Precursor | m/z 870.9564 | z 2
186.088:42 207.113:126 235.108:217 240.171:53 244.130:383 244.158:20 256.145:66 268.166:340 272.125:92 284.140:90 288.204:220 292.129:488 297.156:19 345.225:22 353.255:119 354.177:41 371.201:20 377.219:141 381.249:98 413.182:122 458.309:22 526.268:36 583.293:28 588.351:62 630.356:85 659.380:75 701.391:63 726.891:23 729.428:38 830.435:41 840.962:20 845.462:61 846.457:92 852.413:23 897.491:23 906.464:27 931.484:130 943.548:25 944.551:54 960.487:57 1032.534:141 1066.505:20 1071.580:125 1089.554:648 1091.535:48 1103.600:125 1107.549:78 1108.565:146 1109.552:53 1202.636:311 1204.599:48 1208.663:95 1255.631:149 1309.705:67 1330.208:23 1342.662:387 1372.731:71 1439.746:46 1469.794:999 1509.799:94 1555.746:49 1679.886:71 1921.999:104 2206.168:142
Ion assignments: a2 = 244.130 | int(PGL) = 268.166 | b2 = 272.125 | y2 = 288.204 | y3 = 345.225 | int(PGLL) = 381.249 | y4 = 458.309 | y6 = 701.391 | y14-NH3^2 = 726.891 | y7 = 830.435 | y8 = 931.484 | y9 = 1032.534 | y10 = 1089.554 | y11 = 1202.636 | y13 = 1372.731 | y14 = 1469.794
Proposed sequence: [Carbamidomethyl]-DVPGLLGTTENELGIR
Assignment confidence: likely
Not ruled out: none in contention
Measured neutral mass: 1739.898 Da

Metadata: Origin (species): Verticillium dahliae JR2. Experimental condition: strain: JR2; material: mycelium; medium: potato dextrose medium; time: 72 h growth; extract: GFP-Trap affinity pull-down. Protein digestion was performed with trypsin. Run on Q Exactive HF. The software merged each recognised isotope cluster into one peak at charge 1.